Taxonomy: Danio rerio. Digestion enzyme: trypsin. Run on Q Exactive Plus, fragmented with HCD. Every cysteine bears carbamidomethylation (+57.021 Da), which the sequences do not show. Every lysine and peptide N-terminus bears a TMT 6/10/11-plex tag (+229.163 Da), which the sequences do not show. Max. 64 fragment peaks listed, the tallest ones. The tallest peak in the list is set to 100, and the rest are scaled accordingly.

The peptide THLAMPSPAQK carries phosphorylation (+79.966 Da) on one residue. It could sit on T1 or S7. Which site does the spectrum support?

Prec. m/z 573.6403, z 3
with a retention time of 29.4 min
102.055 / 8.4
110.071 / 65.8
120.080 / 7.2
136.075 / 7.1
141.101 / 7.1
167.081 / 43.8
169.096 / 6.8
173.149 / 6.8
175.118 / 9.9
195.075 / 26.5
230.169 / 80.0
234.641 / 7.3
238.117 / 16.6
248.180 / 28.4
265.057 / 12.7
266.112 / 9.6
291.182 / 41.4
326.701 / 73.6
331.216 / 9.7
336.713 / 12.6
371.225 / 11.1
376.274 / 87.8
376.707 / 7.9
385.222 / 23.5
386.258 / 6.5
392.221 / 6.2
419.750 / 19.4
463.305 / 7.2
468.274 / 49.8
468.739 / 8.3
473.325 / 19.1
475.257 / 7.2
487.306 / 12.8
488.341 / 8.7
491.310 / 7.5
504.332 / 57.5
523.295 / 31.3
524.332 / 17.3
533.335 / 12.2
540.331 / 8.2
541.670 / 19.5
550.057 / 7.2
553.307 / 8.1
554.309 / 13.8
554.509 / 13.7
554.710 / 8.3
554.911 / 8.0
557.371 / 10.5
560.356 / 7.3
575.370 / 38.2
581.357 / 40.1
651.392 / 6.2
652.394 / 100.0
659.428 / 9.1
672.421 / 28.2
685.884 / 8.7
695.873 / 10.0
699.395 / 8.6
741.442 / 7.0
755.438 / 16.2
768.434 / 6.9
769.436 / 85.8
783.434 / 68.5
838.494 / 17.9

site: S7 | peptide: THLAMPS(ph)PAQK. The ions b4²⁺ at 326.701, b4 at 652.394 and b5 at 783.434 fit S7 and not T1.

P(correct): 99%
Fragment matches:
immonium H 110.071
internal PA-CO 141.101
internal PA 169.096
cleaved tag 230.169
b2²⁺ 234.641
internal PS(ph) 265.057
b3²⁺ 291.182
b4²⁺ 326.701
b1 331.216
y4²⁺ 336.713
y5-H3PO4²⁺ 371.225
y1 376.274
b5²⁺ 392.221
y6-H3PO4²⁺ 419.750
b2 468.274
y6²⁺ 468.739
b7-H3PO4²⁺ 475.257
y2-NH3 487.306
y2 504.332
y3 575.370
b3 581.357
b4 652.394
y4 672.421
y5-H3PO4 741.442
a5 755.438
b5 783.434
y6-H3PO4 838.494